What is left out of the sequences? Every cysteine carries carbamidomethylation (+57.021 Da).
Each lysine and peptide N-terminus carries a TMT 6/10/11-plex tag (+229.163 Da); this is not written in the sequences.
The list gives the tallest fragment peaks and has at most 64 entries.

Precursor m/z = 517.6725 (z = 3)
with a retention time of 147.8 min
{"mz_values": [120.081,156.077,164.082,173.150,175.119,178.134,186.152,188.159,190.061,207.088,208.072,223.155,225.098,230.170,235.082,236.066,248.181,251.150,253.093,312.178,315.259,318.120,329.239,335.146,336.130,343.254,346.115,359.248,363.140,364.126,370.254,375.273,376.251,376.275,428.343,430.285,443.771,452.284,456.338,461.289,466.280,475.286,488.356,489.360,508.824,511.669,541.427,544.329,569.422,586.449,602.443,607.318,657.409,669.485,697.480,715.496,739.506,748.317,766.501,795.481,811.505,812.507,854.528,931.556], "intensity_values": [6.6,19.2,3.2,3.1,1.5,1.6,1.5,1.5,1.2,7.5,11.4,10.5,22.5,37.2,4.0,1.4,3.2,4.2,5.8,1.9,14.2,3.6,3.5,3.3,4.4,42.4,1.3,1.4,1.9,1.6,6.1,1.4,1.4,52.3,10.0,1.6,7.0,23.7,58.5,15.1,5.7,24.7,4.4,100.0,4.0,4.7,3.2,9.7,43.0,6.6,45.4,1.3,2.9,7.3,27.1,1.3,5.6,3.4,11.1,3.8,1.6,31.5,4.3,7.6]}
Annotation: y1 376.28, y2 489.36, y3 602.44, y4 739.51, y4++ 370.25, y5 854.53, b1 343.25, b2 456.34, b3 569.42, b4 697.48, b5 812.51, b6++ 475.29, y1-NH3 359.25, b5-NH3 795.48, b6-H2O 931.56, b6-H2O++ 466.28, a1 315.26, a2 428.34, a3 541.43, a4 669.49, p-H2O+++ 511.67, internal HI-CO 223.16, internal N(deam)H-CO 225.10, internal HI 251.15, internal N(deam)H 253.09, intact tag 230.17
Plausible peptides:
1) LILQN(deam)HILK (very high)
Modified residues: deamidation on N5
Molecular formula: C67[13C]8H129N15[15N]2O17
Calculated mass: 1549.9961 Da
Mass error: -0.3 ppm
Matched intensity: 76%
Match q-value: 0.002
Organism: Homo sapiens

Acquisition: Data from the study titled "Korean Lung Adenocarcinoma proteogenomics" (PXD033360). The sample derives from Homo sapiens. Recorded for this sample: material: lung tissue; clinical group: never-smoker lung adenocarcinoma without EGFR or ALK alteration; extract: tryptic peptides, high-pH reversed-phase fraction, global proteome; fraction: 21. The proteins were cleaved with trypsin. Fragment spectra were generated by HCD and measured on Q Exactive.